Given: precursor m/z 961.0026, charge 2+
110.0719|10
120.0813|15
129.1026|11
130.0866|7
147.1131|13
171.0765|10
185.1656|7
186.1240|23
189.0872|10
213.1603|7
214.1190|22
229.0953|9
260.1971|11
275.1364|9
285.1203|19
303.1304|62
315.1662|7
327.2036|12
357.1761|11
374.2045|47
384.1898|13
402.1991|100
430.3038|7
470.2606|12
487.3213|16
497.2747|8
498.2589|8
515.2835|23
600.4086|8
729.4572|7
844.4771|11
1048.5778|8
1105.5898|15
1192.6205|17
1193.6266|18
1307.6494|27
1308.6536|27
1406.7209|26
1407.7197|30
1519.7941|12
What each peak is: {"147.1131": "y1 +K", "260.1971": "y2 +L", "430.3038": "y4 +GL", "487.3213": "y5 +G", "600.4086": "y6 +L", "729.4572": "y7 +E", "844.4771": "y8 +D", "1048.5778": "y10 +GF", "1105.5898": "y11 +G", "1192.6205": "y12 +S", "1307.6494": "y13 +D", "1406.7209": "y14 +V", "1519.7941": "y15 +I", "189.0872": "b2 +ST", "303.1304": "b3 +N", "402.1991": "b4 +V", "515.2835": "b5 +I", "129.1026": "y1-H2O", "130.0866": "y1-NH3", "171.0765": "b2-H2O", "285.1203": "b3-H2O", "384.1898": "b4-H2O", "497.2747": "b5-H2O", "498.2589": "b5-NH3", "275.1364": "a3", "374.2045": "a4", "185.1656": "int. VI-CO", "186.1240": "int. NV-CO", "213.1603": "int. VI", "214.1190": "int. NV", "315.1662": "int. TNV", "327.2036": "int. NVI", "357.1761": "int. ELGG", "120.0813": "F immonium", "1193.6266": "y12 13C", "1308.6536": "y13 13C", "1407.7197": "y14 13C"}
Peptide call: STNVIVDSGGFDELGGLLK - 99%
Formula: C84H137N21O30; Mass error: +3.4 ppm; Matched intensity: 96%; Organism: Homo sapiens; Precursor neutral mass: 1919.991 Da

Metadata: Biological source: Homo sapiens. Sample details: method: Q Exactive, LC-MS/MS. The digestion used trypsin. Ion dissociation was performed by HCD.